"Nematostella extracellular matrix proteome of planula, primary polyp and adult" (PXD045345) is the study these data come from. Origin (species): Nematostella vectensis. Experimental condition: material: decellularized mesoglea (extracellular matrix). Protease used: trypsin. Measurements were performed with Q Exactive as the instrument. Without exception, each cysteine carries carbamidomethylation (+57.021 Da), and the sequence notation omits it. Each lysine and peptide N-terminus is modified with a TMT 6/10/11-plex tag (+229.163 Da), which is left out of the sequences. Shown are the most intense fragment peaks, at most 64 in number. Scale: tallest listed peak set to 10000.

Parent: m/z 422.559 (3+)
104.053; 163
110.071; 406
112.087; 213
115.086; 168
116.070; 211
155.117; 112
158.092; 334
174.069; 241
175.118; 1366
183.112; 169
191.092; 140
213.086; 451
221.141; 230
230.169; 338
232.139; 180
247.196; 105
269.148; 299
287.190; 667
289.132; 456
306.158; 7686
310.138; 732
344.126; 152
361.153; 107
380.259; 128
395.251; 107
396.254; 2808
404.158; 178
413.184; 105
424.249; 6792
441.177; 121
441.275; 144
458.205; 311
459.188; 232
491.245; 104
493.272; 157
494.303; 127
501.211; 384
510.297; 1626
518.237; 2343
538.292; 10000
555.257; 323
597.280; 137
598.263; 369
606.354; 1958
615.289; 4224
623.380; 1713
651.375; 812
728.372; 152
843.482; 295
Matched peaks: 104.053 -> Imm-M, 110.071 -> Imm-H, 112.087 -> Imm-R-NH3, 158.092 -> y1-NH3, 175.118 -> y1, 213.086 -> internal-PD, 230.169 -> whole tag, 287.190 -> b1, 289.132 -> y2-NH3, 306.158 -> y2, 310.138 -> internal-PPD, 344.126 -> internal-PDM, 396.254 -> a2, 404.158 -> y3-NH3, 424.249 -> b2, 441.177 -> internal-PPDM, 501.211 -> y4-NH3, 510.297 -> a3, 518.237 -> y4, 538.292 -> b3, 597.280 -> y5-H2O, 598.263 -> y5-NH3, 615.289 -> y5, 623.380 -> a4, 651.375 -> b4, 728.372 -> y6
Proposed peptides:
  GHNLPPDMR (0.99)
Modified residues: only the fixed ones
Molecular formula: C51[13C]4H89N16[15N]O15S
Calculated monoisotopic mass: 1264.6549 Da
Intensity explained: 88%
Residues whose order the peaks leave open: P6-D7